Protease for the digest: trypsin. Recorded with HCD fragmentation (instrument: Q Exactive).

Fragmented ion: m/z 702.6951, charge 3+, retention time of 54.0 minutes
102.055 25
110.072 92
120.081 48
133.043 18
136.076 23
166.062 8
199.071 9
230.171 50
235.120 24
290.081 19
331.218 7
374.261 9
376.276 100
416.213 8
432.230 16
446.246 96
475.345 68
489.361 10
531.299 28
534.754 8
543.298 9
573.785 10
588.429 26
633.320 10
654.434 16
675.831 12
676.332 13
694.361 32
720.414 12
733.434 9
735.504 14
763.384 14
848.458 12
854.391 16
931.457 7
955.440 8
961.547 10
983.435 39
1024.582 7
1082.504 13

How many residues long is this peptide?
13 residues long.

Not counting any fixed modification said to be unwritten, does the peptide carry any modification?
Yes. Present: a TMT 6/10/11-plex tag on the N-terminus, carbamidomethylation on C5, carbamidomethylation on C8 and a TMT 6/10/11-plex tag on K13.

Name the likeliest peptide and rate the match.
- [TMT6plex]-SDVYC[Carbamidomethyl]EVC[Carbamidomethyl]EFLVK[TMT6plex]: very high

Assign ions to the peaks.
imm. E 102.055; imm. F 120.081; imm. C(cam) 133.043; imm. Y 136.076; whole tag 230.171; int(C[Carbamidomethyl]E) 290.081; y1 376.276; b2 432.230; y2 475.345; b3 531.299; y3 588.429; b4 694.361; y4 735.504; b5 854.391; a6 955.440; b6 983.435; b7 1082.504
Probable second peptide in the scan: [TMT6plex]-TDPHLC[Carbamidomethyl]DFLETHFLDEEVK[TMT6plex], charge 4, m/z 701.61; its peaks: b2 446.246; b3 543.298; y4 733.434; y5 848.458; y6 961.547